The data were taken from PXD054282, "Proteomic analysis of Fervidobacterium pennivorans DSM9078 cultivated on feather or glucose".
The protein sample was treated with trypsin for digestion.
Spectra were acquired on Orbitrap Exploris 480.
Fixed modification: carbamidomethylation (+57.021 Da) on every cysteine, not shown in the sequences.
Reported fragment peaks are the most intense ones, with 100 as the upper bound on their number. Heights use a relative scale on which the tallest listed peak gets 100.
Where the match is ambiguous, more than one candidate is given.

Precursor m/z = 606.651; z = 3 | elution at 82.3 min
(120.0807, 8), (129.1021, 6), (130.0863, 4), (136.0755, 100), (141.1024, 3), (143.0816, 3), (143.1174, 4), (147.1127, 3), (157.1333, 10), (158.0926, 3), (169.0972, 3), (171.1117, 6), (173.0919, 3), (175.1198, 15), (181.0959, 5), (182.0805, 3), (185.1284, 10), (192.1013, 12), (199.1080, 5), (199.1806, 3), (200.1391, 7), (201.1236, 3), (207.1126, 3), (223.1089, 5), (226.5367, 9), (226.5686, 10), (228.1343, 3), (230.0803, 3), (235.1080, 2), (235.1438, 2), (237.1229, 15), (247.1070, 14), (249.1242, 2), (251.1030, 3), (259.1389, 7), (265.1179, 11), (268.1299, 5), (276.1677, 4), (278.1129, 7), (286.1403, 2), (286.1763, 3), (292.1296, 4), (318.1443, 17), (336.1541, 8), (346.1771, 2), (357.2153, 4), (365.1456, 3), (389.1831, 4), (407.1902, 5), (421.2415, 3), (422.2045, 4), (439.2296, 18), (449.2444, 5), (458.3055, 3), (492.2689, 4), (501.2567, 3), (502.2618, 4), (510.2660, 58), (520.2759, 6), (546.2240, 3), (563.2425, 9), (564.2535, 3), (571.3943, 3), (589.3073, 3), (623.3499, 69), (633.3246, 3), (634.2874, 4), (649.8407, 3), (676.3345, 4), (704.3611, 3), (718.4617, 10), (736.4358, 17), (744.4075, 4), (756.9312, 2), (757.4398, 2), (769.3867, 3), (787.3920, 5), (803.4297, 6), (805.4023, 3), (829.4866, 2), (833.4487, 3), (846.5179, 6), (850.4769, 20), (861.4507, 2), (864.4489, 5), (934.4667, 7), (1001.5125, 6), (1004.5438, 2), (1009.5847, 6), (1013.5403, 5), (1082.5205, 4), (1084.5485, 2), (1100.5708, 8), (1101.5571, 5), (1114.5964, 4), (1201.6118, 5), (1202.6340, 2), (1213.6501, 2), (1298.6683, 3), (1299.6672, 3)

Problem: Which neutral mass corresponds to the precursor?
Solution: It comes to 1816.931 Da, via (m/z − 1.00728) × 3.

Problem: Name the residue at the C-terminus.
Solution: Arginine, R.

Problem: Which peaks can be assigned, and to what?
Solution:
m/z 175.1198: y1+
m/z 276.1677: y2+
m/z 439.2296: y3+
m/z 510.2660: y4+
m/z 623.3499: y5+
m/z 736.4358: y6+
m/z 850.4769: y7+
m/z 1013.5403: y8+
m/z 1100.5708: y9+
m/z 1201.6118: y10+
m/z 1298.6683: y11+
m/z 649.8407: y11++
m/z 265.1179: b2+
m/z 336.1541: b3+
m/z 449.2444: b4+
m/z 520.2759: b5+
m/z 805.4023: b8+
m/z 1082.5205: b10+
m/z 158.0926: y1-NH3+
m/z 259.1389: y2-NH3+
m/z 422.2045: y3-NH3+
m/z 833.4487: y7-NH3+
m/z 247.1070: b2-H2O+
m/z 318.1443: b3-H2O+
m/z 502.2618: b5-H2O+
m/z 787.3920: b8-H2O+
m/z 237.1229: a2+
m/z 421.2415: a4+
m/z 141.1024: internal AP-CO
m/z 157.1333: internal AI-CO
m/z 169.0972: internal AP
m/z 171.1117: internal PT-CO
m/z 173.0919: internal TA
m/z 181.0959: internal PT-H2O
m/z 185.1284: internal AI
m/z 199.1080: internal PT
m/z 200.1391: internal NI-CO
m/z 207.1126: internal AY-CO
m/z 223.1089: internal SY-CO
m/z 228.1343: internal NI
m/z 235.1080: internal AY
m/z 251.1030: internal SY
m/z 268.1299: internal PTS-H2O
m/z 278.1129: internal YN
m/z 286.1403: internal PTS
m/z 286.1763: internal TAI
m/z 357.2153: internal TAIA
m/z 365.1456: internal SYN
m/z 563.2425: internal PTSYN
m/z 136.0755: imm(Y)
m/z 1299.6672: y11+ M+1

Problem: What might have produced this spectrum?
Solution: YTAIAPTSYNILAYTR - 99%

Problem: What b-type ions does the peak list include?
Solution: b2, b3, b4, b5, b8 and b10.

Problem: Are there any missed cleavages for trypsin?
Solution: No missed sites.